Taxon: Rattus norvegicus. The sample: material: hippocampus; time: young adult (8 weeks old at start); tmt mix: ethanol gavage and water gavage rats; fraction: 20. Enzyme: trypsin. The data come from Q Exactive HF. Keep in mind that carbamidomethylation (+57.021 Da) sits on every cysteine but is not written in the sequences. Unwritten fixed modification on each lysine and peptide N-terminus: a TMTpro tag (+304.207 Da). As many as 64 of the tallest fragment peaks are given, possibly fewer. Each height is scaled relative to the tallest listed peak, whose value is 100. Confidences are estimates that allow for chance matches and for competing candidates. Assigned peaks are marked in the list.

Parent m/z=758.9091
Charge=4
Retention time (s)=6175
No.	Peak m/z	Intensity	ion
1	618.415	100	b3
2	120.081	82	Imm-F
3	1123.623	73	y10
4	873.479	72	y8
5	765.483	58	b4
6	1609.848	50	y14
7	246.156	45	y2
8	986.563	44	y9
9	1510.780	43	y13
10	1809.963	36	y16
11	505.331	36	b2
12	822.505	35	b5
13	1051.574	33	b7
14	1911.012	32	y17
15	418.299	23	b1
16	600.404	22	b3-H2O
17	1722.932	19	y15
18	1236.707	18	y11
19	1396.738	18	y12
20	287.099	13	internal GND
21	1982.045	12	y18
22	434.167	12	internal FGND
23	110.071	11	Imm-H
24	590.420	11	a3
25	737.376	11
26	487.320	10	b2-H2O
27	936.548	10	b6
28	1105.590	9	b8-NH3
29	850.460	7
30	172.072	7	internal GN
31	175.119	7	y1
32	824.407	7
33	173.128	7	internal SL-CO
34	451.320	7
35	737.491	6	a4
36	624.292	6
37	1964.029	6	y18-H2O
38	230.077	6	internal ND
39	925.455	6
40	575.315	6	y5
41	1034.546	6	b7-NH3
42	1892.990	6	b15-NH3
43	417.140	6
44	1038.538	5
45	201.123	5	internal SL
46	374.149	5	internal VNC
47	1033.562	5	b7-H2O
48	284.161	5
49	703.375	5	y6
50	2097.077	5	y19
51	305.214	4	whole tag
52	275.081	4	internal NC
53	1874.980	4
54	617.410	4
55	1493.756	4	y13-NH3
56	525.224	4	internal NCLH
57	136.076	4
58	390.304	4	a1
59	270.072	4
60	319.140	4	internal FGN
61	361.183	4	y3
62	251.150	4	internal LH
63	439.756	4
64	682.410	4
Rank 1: ISLFGNDATSIVNCLHILGQTLDAR, 99%
PTMs: only the fixed ones | Explained intensity: 93% | Protein: Ryanodine receptor 2 (Ryr2, B0LPN4) | Location: 3011-3035 | Organism: Rattus norvegicus | Neutral mass: 3031.607 Da